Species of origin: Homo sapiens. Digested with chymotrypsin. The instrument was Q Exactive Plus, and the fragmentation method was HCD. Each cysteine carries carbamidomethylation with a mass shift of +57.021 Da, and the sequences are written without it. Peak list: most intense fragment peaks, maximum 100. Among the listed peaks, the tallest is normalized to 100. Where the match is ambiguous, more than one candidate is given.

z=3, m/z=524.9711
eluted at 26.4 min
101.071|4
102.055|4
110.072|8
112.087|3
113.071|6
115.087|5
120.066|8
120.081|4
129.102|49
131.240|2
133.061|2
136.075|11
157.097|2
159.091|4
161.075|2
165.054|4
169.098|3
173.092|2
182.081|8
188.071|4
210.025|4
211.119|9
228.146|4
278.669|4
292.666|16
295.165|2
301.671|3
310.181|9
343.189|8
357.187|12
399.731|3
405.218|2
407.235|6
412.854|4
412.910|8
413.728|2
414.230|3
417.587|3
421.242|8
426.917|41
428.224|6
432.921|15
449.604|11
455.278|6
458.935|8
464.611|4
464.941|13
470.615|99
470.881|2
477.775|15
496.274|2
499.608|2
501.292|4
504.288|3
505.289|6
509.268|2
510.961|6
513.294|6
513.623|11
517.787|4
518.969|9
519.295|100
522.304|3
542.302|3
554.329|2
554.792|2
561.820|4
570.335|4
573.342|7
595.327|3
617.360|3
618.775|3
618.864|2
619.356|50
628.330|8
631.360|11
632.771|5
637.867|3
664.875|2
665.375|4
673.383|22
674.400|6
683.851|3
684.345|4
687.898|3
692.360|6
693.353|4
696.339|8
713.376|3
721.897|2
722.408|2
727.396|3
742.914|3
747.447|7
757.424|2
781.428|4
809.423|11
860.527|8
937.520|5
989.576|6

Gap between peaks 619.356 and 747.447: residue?
The gap equals 128.091 and corresponds to lysine (K), which has a residue mass of 128.095.

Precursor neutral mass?
1571.891 Da, from (m/z − 1.00728) × 3.

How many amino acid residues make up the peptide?
13 residues in total.

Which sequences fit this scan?
ARAERELKPARIY
Estimated confidence: confident, 99%

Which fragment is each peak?
precursor-NH3+++: 519.295
y5: 619.356
y11++: 673.383
b5++: 292.666
b8++: 477.775
b6++: 357.187
b11-NH3++: 631.360
imm. Y: 136.075
b7-NH3: 809.423
precursor-H2O+++: 518.969
b2-NH3: 211.119
y5++: 310.181
y1: 182.081
b6-NH3: 696.339
y7: 860.527
y9++: 573.342
y6: 747.447
y8: 989.576
b4: 428.224
b8-NH3: 937.520
imm. E: 102.055
b10++: 561.820
b2: 228.146
b9-NH3++: 517.787
y12+++: 501.292
y4: 522.304
imm. R-NH3: 112.087
PA internal: 169.098
b12-NH3++: 687.898
y4-H2O: 504.288
y10++: 637.867
b6: 713.376
b7++ isotope: 414.230
y5-NH3++: 301.671
y12-NH3++: 742.914
y2: 295.165
b7++: 413.728
b7-NH3++: 405.218
y11-NH3++: 664.875